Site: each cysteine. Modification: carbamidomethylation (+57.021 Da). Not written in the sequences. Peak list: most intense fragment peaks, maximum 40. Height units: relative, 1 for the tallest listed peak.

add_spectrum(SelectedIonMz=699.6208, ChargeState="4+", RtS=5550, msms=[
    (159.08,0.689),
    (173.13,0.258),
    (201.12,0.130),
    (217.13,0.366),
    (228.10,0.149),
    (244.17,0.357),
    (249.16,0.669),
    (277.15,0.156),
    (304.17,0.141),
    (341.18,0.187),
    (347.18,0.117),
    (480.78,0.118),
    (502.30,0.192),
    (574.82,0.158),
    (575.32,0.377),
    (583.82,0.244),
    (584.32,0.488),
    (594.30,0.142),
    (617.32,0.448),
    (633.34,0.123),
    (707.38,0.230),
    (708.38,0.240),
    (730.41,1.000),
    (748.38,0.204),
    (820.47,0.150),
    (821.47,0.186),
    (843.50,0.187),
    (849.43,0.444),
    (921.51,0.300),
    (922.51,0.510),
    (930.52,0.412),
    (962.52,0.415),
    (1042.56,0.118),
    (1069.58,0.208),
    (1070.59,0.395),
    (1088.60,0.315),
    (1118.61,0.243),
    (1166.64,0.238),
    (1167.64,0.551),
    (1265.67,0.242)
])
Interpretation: YLYGKEVTGTGYVVFGVITTENEKK (good, 90%)
Modified residues: none | Monoisotopic mass: 2794.4429 Da | Error: +4.0 ppm | Matched intensity: 22% | Backbone bonds with an ion: 6 of 24 | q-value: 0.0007 | Measured neutral mass: 2794.454 Da | Order taken from the database: Y1-L2, Y3-V14, G16-V17, T20-K25
Marked peaks:
ion	m/z
a2	249.16
b2	277.15
b5-H2O^2	304.17
y11^2	633.34
y6	748.38
y7	849.43
y8	962.52
y10	1118.61
y11	1265.67

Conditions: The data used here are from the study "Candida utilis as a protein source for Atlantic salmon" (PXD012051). The specimen is from Salmo salar. Atlantic salmon were fed a fishmeal control diet or diets with soybean meal and/or Candida utilis yeast to study distal intestine responses and plasma proteome changes. Plasma from four fish per diet (fishmeal, soybean meal, soybean meal plus 200 g/kg C. utilis, fishmeal plus 200 g/kg C. utilis) was sampled after 30 days of feeding and analysed by label-free proteomics. Conditions of this sample: material: blood plasma. Proteins were digested with trypsin. Tandem mass spectra were obtained on Q Exactive.